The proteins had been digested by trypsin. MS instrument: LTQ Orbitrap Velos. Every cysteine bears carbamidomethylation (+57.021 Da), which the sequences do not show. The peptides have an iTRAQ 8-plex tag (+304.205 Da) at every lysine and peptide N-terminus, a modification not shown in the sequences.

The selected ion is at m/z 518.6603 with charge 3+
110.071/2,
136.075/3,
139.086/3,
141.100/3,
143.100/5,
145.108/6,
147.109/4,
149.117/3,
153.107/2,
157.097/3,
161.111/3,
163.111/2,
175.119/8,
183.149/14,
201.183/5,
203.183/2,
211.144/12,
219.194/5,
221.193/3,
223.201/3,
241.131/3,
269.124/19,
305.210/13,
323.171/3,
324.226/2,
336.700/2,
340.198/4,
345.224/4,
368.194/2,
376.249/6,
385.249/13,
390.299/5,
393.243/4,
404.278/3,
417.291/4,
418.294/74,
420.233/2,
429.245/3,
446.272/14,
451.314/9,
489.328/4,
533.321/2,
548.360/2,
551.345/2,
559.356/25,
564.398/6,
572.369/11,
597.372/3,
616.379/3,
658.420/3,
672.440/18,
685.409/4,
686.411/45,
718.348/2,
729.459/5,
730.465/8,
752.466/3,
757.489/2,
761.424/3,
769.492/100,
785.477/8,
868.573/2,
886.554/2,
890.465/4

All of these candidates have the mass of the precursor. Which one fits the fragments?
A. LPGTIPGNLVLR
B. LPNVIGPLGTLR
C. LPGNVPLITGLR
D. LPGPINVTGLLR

C. Ion matches (b and y): 3 for A, 4 for B, 11 for C and 5 for D.

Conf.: 99%
Explained peaks: y1 at 175.119; internal PL-CO at 183.149; internal PL at 211.144; internal PGN at 269.124; tag ion at 305.210; internal PLI at 324.226; y3 at 345.224; internal PGNV at 368.194; y7-H2O²⁺ at 376.249; y7²⁺ at 385.249; a1 at 390.299; b1 at 418.294; y4-NH3 at 429.245; y4 at 446.272; y5 at 559.356; b3 at 572.369; a4 at 658.420; y6 at 672.440; b4 at 686.411; y7-NH3 at 752.466; a5 at 757.489; y7 at 769.492; b5 at 785.477